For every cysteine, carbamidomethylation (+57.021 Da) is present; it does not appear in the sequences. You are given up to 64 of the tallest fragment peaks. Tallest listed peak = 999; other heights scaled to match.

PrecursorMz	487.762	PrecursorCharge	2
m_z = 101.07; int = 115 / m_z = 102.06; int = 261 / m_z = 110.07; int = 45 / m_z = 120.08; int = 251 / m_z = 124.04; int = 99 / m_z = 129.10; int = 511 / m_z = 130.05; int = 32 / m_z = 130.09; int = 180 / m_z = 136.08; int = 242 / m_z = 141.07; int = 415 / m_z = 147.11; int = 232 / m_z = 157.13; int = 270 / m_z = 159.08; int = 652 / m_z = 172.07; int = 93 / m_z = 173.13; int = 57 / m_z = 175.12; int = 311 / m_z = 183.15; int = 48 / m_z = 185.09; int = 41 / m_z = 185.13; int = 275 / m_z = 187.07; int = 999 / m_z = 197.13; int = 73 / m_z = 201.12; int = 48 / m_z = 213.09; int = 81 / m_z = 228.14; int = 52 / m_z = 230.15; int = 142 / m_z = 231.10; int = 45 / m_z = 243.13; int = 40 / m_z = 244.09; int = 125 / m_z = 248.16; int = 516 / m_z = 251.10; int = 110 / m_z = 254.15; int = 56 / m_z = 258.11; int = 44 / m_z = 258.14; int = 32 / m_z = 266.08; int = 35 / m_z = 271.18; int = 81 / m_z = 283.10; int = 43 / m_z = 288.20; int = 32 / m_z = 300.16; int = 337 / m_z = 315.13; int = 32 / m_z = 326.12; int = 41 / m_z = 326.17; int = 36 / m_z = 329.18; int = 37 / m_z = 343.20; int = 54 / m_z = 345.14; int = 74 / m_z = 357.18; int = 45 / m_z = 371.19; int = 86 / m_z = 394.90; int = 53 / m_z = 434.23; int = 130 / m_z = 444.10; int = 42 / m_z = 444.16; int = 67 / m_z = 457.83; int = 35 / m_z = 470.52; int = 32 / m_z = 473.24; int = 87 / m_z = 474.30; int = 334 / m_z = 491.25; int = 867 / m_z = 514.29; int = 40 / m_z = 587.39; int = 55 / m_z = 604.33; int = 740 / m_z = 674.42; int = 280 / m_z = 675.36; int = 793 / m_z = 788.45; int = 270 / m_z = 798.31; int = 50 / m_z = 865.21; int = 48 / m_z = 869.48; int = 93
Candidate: GELALGGETK
Reliability: 99%
Not ruled out: none
Modifications: none | Theoretical neutral mass: 973.5080 Da | Bonds covered: 7 of 9 | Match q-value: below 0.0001 | From protein: HAMP domain-containing protein (FUT82_09695, A0AAE6ITX7) | Residues: 389-398 | Measured neutral mass: 973.509 Da
Marked peaks: b2 (187.07); y5 (491.25); y7 (675.36); y6 (604.33); a2 (159.08); y2 (248.16); y1-H2O (129.10); b3 (300.16); internal-LA (185.13); internal-LA-CO (157.13); y8 (788.45); immonium E (102.06); y1 (147.11); y1-NH3 (130.09); y2-H2O (230.15); y4 (434.23); internal-GGE (244.09); y5-H2O (473.24); b4 (371.19); internal-ET-H2O (213.09); internal-GGET (345.14); a4 (343.20); internal-LGG (228.14); internal-LGGE (357.18); internal-ET (231.10); internal-EL (243.13); y7-H2O++ (329.18)

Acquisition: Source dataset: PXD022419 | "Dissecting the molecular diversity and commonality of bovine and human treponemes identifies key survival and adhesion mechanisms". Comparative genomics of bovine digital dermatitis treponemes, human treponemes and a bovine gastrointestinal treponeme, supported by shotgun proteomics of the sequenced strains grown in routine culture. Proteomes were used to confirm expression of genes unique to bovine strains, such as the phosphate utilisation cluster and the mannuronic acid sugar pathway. Conditions of this sample: material: cell pellet. For digestion, trypsin was used. The measurements were made on Q Exactive.